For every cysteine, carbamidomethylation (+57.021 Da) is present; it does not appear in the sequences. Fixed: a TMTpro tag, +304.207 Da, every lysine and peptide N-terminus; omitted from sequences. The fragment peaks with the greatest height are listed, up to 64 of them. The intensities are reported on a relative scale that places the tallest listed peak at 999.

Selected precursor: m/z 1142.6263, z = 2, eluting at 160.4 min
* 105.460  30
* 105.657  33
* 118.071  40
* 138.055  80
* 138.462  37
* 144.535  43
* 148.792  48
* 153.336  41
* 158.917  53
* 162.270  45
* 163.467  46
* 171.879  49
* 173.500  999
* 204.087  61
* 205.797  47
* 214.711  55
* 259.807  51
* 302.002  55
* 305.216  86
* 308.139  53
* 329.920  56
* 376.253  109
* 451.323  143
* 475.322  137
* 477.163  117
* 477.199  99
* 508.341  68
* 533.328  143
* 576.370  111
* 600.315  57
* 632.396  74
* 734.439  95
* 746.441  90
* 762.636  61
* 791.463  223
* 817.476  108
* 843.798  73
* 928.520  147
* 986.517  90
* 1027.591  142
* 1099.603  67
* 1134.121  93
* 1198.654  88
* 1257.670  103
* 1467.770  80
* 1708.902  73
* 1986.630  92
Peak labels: {"451.323": "y1", "508.341": "y2", "734.439": "y4", "791.463": "y5", "928.520": "y6", "1027.591": "y7", "1467.770": "y11", "533.328": "b2", "632.396": "b3", "746.441": "b4", "817.476": "b5", "1257.670": "b9", "1134.121": "parent-NH3 2+", "305.216": "intact tag"}
Suggested sequence: LDVNAPDIDVHGPEGK, almost certain, 99%
Formula: C88[13C]14H164N22[15N]4O32 | Calculated mass: 2283.2356 Da | Bond coverage: 10 of 15 | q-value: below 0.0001 | Protein match: AHNAK nucleoprotein (Ahnak, E9Q616) | Organism: Mus musculus | Neutral mass: 2283.238 Da | Residues whose order the peaks leave open: L1-D2, P6-D9, P13-E14

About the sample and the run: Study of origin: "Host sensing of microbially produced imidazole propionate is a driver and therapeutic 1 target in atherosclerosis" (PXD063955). The biological material was derived from Mus musculus. Digested with trypsin. Fragmentation by HCD; spectra measured on Orbitrap Fusion.